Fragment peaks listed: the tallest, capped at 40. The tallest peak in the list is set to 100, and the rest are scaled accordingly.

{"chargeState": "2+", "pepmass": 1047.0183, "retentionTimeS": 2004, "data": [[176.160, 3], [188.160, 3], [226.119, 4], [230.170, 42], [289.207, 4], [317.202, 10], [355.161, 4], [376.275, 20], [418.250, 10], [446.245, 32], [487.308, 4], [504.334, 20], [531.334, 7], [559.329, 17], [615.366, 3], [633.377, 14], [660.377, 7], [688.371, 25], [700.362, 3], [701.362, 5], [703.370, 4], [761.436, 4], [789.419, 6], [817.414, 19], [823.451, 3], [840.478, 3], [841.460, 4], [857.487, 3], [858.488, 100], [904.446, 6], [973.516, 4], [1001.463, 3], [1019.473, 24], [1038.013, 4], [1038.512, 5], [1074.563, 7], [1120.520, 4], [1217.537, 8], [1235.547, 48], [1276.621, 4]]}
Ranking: {"[TMT6plex]-SELEESDTDPQEQK[TMT6plex]": 0.99}
Molecular formula: C81[13C]8H143N19[15N]2O36
Explained intensity: 96%
Bond coverage: 13 of 13
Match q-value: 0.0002
Protein match: Basigin, isoform G (Bsg, Q7KTJ7)
Protein's organism: Drosophila melanogaster
Precursor neutral mass: 2092.022 Da
Marked peaks: int. PQ = 226.119 | whole tag = 230.170 | a(1) = 289.207 | b(1) = 317.202 | int. PQE = 355.161 | y(1) = 376.275 | a(2) = 418.250 | b(2) = 446.245 | y(2)-NH3 = 487.308 | y(2) = 504.334 | a(3) = 531.334 | b(3) = 559.329 | y(3)-H2O = 615.366 | y(3) = 633.377 | a(4) = 660.377 | b(4) = 688.371 | y(4) = 761.436 | a(5) = 789.419 | b(5) = 817.414 | y(5)-H2O = 840.478 | y(5)-NH3 = 841.460 | y(5) = 858.488 | b(6) = 904.446 | y(6) = 973.516 | b(7)-H2O = 1001.463 | b(7) = 1019.473 | prec-H2O 2+ = 1038.013 | prec-NH3 2+ = 1038.512 | y(7) = 1074.563 | b(8) = 1120.520 | b(9)-H2O = 1217.537 | b(9) = 1235.547 | y(9) = 1276.621

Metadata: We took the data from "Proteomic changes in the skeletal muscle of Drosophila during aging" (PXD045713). The sample was prepared from Drosophila melanogaster. The sample: run type: fraction series; strain: w1118; material: thorax (skeletal muscle), male; mixed conditions: age 1 week and 8 weeks; fraction: 12. The proteins had been digested by trypsin. Instrument used: Orbitrap Fusion. Fragmentation used: HCD.